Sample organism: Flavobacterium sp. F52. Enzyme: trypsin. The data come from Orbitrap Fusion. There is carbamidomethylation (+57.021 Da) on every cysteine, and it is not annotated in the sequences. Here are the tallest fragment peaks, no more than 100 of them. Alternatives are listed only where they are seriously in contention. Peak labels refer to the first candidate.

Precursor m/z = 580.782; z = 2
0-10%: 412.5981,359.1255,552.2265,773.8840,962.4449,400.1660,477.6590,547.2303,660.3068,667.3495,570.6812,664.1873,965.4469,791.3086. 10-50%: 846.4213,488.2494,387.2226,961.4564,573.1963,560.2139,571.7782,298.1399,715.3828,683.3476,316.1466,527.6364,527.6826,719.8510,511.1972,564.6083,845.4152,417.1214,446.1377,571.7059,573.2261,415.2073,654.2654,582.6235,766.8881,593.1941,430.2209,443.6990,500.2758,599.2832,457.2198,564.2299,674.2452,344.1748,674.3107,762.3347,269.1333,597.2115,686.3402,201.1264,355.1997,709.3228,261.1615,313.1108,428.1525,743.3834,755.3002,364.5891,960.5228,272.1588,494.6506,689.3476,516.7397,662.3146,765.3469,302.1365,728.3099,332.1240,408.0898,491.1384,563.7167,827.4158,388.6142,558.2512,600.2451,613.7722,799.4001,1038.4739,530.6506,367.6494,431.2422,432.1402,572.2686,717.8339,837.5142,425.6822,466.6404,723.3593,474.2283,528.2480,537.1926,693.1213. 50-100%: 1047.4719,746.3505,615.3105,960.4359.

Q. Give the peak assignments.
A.
b2	201.1264
b3-H2O	298.1399
b3	316.1466
y3-H2O	355.1997
b5-H2O	528.2480
prec-H2O 2+	571.7782
prec-NH3 2+	572.2686
y6	615.3105
b6	674.3107
y7	746.3505
y8-H2O	827.4158
y8	845.4152
y9	960.4359
y10	1047.4719

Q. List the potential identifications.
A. LSDVMQGGPEK
Certainty: confident

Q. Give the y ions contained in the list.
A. y6, y7, y8, y9 and y10.